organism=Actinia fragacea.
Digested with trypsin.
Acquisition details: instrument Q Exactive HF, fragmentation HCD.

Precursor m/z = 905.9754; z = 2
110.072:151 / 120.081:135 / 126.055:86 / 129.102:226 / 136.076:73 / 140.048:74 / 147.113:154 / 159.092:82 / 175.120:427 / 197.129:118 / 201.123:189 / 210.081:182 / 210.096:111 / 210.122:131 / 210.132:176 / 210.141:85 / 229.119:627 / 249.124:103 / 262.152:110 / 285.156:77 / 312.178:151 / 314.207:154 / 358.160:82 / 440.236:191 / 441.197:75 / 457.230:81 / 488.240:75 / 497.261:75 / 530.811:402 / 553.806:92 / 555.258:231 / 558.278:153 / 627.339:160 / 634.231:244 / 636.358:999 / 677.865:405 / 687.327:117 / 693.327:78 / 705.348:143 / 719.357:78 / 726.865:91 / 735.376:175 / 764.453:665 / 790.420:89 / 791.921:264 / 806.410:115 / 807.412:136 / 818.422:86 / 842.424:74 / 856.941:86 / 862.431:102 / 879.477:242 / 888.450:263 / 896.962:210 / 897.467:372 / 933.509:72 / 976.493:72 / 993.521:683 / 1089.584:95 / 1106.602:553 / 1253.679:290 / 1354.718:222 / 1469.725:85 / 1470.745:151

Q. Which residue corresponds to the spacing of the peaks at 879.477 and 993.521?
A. The spacing comes out at 114.044. That corresponds to asparagine (N), residue mass 114.043.

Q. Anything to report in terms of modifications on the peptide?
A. No modification to report.

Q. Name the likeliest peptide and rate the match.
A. {"VELDTFLNDKPVQHR": "99%"}

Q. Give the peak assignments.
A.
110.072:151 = imm H / 120.081:135 = imm F / 126.055:86 = n/a / 129.102:226 = n/a / 136.076:73 = n/a / 140.048:74 = n/a / 147.113:154 = n/a / 159.092:82 = n/a / 175.120:427 = y_1 / 197.129:118 = PV internal / 201.123:189 = a_2 / 210.081:182 = n/a / 210.096:111 = n/a / 210.122:131 = n/a / 210.132:176 = n/a / 210.141:85 = n/a / 229.119:627 = b_2 / 249.124:103 = TF internal / 262.152:110 = n/a / 285.156:77 = n/a / 312.178:151 = y_2 / 314.207:154 = a_3 / 358.160:82 = ELD internal / 440.236:191 = y_3 / 441.197:75 = n/a / 457.230:81 = b_4 / 488.240:75 = n/a / 497.261:75 = y_8^2+ / 530.811:402 = n/a / 553.806:92 = y_9^2+ / 555.258:231 = n/a / 558.278:153 = b_5 / 627.339:160 = y_10^2+ / 634.231:244 = n/a / 636.358:999 = y_5 / 677.865:405 = y_11^2+ / 687.327:117 = b_6-H2O / 693.327:78 = n/a / 705.348:143 = b_6 / 719.357:78 = n/a / 726.865:91 = y_12-NH3^2+ / 735.376:175 = y_12^2+ / 764.453:665 = y_6 / 790.420:89 = n/a / 791.921:264 = y_13^2+ / 806.410:115 = n/a / 807.412:136 = n/a / 818.422:86 = b_7 / 842.424:74 = n/a / 856.941:86 = n/a / 862.431:102 = n/a / 879.477:242 = y_7 / 888.450:263 = n/a / 896.962:210 = parent-H2O^2+ / 897.467:372 = parent-NH3^2+ / 933.509:72 = n/a / 976.493:72 = y_8-NH3 / 993.521:683 = y_8 / 1089.584:95 = y_9-NH3 / 1106.602:553 = y_9 / 1253.679:290 = y_10 / 1354.718:222 = y_11 / 1469.725:85 = n/a / 1470.745:151 = n/a